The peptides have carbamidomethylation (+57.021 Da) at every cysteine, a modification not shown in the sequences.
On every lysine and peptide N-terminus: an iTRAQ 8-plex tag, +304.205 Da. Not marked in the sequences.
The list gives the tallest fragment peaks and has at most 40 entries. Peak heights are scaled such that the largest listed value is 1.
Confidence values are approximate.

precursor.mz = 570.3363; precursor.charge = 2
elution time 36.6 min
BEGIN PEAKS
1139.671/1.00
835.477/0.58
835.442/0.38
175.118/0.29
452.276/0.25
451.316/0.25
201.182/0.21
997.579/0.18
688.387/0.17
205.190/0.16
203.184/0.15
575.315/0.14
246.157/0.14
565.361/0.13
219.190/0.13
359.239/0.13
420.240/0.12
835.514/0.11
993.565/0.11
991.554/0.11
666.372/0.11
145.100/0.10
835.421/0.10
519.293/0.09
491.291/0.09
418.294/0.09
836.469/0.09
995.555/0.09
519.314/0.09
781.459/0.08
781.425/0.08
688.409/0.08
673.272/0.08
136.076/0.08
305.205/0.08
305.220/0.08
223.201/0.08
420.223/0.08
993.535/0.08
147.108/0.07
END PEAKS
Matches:
- FISELAR, 98%
PTMs: only the fixed ones
Molecular formula: C45[13C]7H86N13[15N]O14
Calculated mass: 1138.6653 Da
Mass error: -6.4 ppm
Matched intensity: 35%
Backbone bonds with an ion: 5 of 6
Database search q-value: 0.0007
Order not shown by the fragments: S3-E4
Peak labels:
BEGIN PEAKS
1139.671/1.00 prec
835.477/0.58 ?
835.442/0.38 ?
175.118/0.29 y1
452.276/0.25 b1
451.316/0.25 ?
201.182/0.21 ?
997.579/0.18 ?
688.387/0.17 ?
205.190/0.16 ?
203.184/0.15 ?
575.315/0.14 y5
246.157/0.14 y2
565.361/0.13 b2
219.190/0.13 ?
359.239/0.13 y3
420.240/0.12 ?
835.514/0.11 ?
993.565/0.11 ?
991.554/0.11 ?
666.372/0.11 ?
145.100/0.10 ?
835.421/0.10 ?
519.293/0.09 ?
491.291/0.09 ?
418.294/0.09 ?
836.469/0.09 ?
995.555/0.09 ?
519.314/0.09 ?
781.459/0.08 ?
781.425/0.08 b4
688.409/0.08 y6
673.272/0.08 ?
136.076/0.08 ?
305.205/0.08 ?
305.220/0.08 ?
223.201/0.08 ?
420.223/0.08 ?
993.535/0.08 ?
147.108/0.07 ?
END PEAKS

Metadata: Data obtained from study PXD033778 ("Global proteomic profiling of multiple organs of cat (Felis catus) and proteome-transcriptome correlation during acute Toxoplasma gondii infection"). The sample was sourced from Felis catus. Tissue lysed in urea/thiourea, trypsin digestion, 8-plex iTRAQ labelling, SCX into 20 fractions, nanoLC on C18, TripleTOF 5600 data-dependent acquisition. The sample: time: 7 days post-infection. The enzyme used for digestion was trypsin. MS/MS acquired on TripleTOF 5600.